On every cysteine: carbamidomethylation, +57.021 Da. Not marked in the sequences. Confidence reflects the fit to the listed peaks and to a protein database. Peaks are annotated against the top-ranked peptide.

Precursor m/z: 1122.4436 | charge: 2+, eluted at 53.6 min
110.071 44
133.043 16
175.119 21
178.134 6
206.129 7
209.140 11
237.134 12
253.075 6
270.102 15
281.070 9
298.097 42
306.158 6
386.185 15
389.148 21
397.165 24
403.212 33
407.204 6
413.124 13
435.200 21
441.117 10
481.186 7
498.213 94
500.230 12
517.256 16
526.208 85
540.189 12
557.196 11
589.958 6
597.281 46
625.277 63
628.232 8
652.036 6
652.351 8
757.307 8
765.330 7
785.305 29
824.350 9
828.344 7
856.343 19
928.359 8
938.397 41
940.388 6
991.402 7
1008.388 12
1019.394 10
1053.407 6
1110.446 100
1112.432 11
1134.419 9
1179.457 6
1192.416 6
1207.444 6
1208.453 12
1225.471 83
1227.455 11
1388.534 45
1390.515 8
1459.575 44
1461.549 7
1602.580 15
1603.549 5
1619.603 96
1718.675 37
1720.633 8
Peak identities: 175.119 (y1 +R), 306.158 (y2 +M), 403.212 (y3 +P), 517.256 (y4 +N), 824.350 (y6 +CF), 938.397 (y7 +N), 1110.446 (y9 +GD), 1225.471 (y10 +N(+0.98)), 1388.534 (y11 +Y), 1459.575 (y12 +A), 1619.603 (y13 +C), 1718.675 (y14 +V), 928.359 (y15^2 +H), 1008.388 (y16^2 +C), 389.148 (b3 +LDC), 526.208 (b4 +H), 625.277 (b5 +V), 785.305 (b6 +C), 856.343 (b7 +A), 386.185 (y3-NH3), 500.230 (y4-NH3), 1208.453 (y10-NH3), 1602.580 (y13-NH3), 498.213 (a4), 597.281 (a5), 757.307 (a6), 828.344 (a7), 209.140 (HV-CO internal), 237.134 (HV internal), 270.102 (CH-CO internal), 298.097 (CH internal), 397.165 (CHV internal), 413.124 (DCH internal), 557.196 (CHVC internal), 110.071 (Imm-H), 133.043 (Imm-C(cam))
Best candidate: LDCHVCAYN(+0.98)GDNCFNPMR 99%
Modifications: deamidation on N9
Elemental formula: C91H134N28O31S4
Calculated monoisotopic mass: 2242.8653 Da
Precursor mass error: +3.3 ppm
Species: Homo sapiens
Order not shown by the fragments: L1-D2, G10-D11, C13-F14

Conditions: Species sampled: Homo sapiens. Ions fragmented via HCD.